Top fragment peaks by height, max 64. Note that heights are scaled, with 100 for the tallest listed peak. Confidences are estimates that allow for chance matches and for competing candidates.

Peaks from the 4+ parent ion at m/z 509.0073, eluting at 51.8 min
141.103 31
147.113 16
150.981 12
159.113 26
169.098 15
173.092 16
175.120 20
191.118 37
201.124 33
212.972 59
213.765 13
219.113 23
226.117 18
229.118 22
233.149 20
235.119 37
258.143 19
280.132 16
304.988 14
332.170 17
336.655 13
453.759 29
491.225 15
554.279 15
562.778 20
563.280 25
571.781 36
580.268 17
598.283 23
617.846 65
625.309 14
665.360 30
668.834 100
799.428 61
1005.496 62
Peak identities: 173.092 -> b2 | 175.120 -> y1 | 226.117 -> internal PAG | 332.170 -> internal PPH | 554.279 -> y15^3+ | 562.778 -> y9-H2O^2+ | 563.280 -> b12^2+ | 571.781 -> y9^2+ | 580.268 -> b7-H2O | 598.283 -> b7 | 665.360 -> y5 | 668.834 -> y11^2+ | 1005.496 -> y8
Top candidate: ATEAPAGVPPHPQDLEFTR
How sure: 99%
Calculated monoisotopic mass: 2032.0014 Da; Intensity explained: 40%; Bond coverage: 9 of 18; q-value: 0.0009; Neutral mass: 2032.000 Da; Order not shown by the fragments: A1-T2, E3-A4, P5-G7, Q13-D14, L15-T18

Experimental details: Origin (species): Bos taurus. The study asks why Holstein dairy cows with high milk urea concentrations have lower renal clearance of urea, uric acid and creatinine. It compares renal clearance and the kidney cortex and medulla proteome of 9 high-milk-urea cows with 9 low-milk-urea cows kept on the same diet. Sample conditions: strain: German Holstein; material: kidney cortex and medulla; medium: total mixed ration, 15% crude protein. The digest was prepared with trypsin. Which instrument? Q Exactive HF.